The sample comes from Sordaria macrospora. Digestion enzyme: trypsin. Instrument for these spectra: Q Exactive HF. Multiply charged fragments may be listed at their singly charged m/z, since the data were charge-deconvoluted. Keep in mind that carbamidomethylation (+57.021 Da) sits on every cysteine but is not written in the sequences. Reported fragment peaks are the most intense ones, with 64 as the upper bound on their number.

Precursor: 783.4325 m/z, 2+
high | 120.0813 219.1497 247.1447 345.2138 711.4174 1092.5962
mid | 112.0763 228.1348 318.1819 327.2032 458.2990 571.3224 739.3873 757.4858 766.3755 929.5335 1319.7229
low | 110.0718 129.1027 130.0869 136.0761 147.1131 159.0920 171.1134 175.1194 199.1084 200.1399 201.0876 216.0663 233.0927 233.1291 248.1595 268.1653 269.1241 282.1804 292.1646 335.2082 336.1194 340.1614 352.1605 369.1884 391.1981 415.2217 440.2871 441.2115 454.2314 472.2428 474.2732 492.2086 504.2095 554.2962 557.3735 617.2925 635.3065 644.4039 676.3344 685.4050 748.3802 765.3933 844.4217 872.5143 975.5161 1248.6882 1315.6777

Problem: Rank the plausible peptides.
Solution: FVAK(fo)YGDLSVLPTK
Estimated probability: 90%

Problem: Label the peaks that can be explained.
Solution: 120.0813 -> imm. F, 129.1027 -> y1-H2O, 130.0869 -> y1-NH3, 136.0761 -> imm. Y, 147.1131 -> y1, 171.1134 -> internal VA, 199.1084 -> internal PT, 200.1399 -> internal AK(fo)-CO, 219.1497 -> a2, 228.1348 -> internal AK(fo), 247.1447 -> b2, 248.1595 -> y2, 318.1819 -> b3, 327.2032 -> y3-H2O, 336.1194 -> internal YGD, 345.2138 -> y3, 391.1981 -> internal AK(fo)Y, 415.2217 -> internal DLSV, 440.2871 -> y4-H2O, 458.2990 -> y4, 474.2732 -> b4, 492.2086 -> internal K(fo)YGD, 557.3735 -> y5, 644.4039 -> y6, 757.4858 -> y7, 872.5143 -> y8, 929.5335 -> y9, 1092.5962 -> y10, 1248.6882 -> y11, 1319.7229 -> y12

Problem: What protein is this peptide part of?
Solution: Pyruvate carboxylase (SMACR_05967, A0A8S8ZUM7), residues 992 to 1005.

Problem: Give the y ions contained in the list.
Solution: y1, y2, y3, y4, y5, y6, y7, y8, y9, y10, y11 and y12.

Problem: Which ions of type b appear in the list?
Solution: b2, b3 and b4.